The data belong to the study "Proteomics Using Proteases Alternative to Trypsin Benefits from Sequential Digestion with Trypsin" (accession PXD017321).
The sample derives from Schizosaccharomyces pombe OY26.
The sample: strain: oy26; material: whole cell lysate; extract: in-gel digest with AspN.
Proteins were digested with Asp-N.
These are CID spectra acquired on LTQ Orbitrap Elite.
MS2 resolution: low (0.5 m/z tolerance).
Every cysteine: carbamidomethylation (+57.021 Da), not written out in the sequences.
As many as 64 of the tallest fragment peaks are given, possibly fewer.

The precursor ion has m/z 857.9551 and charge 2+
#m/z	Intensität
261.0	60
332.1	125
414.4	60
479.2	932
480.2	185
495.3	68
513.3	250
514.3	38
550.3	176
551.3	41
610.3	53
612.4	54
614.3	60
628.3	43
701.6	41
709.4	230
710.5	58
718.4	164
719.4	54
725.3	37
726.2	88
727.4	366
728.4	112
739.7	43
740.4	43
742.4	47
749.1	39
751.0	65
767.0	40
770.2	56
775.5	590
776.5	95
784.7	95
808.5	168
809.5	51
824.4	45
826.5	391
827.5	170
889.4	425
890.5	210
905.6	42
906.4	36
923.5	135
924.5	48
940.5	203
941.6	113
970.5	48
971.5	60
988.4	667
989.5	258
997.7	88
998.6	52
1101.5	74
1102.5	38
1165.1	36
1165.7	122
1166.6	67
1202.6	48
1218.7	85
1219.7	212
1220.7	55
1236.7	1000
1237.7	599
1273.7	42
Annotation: 479.2 -> y4, 550.3 -> y5 +A, 718.4 -> y7 +PA, 775.5 -> y8 +G, 889.4 -> y9 +N, 988.4 -> y10 +V, 1101.5 -> y11 +I, 1202.6 -> y12 +T, 1273.7 -> y13 +A, 701.6 -> y14++ +K, 751.0 -> y15++ +V, 513.3 -> b5, 614.3 -> b6 +T, 727.4 -> b7 +I, 826.5 -> b8 +V, 940.5 -> b9 +N, 997.7 -> b10 +G, 1165.7 -> b12 +PA, 1236.7 -> b13 +A, 784.7 -> b16++ +PYA, 970.5 -> y10-H2O, 971.5 -> y10-NH3, 495.3 -> b5-H2O, 709.4 -> b7-H2O, 808.5 -> b8-H2O, 923.5 -> b9-NH3, 1218.7 -> b13-H2O, 1219.7 -> b13-NH3, 480.2 -> y4 M+1, 514.3 -> b5 M+1, 551.3 -> y5 M+1, 719.4 -> y7 M+1, 728.4 -> b7 M+1, 776.5 -> y8 M+1, 827.5 -> b8 M+1, 890.5 -> y9 M+1, 924.5 -> b9-NH3 M+1, 941.6 -> b9 M+1, 989.5 -> y10 M+1, 998.6 -> b10 M+1, 1102.5 -> y11 M+1, 1166.6 -> b12 M+1, 1220.7 -> b13-NH3 M+1, 1237.7 -> b13 M+1
Proposed peptide: DVVKATIVNGPAAPYAE 99%
Formula: C77H123N19O25 | Calculated monoisotopic mass: 1713.8938 Da | Mass error: +1.1 ppm | Intensity explained: 89% | Bonds covered: 12 of 16 | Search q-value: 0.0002 | Taxon: Schizosaccharomyces pombe | Observed mass: 1713.896 Da | Order not fixed by the main ion series: D1-V2, P11-A12, P14-A16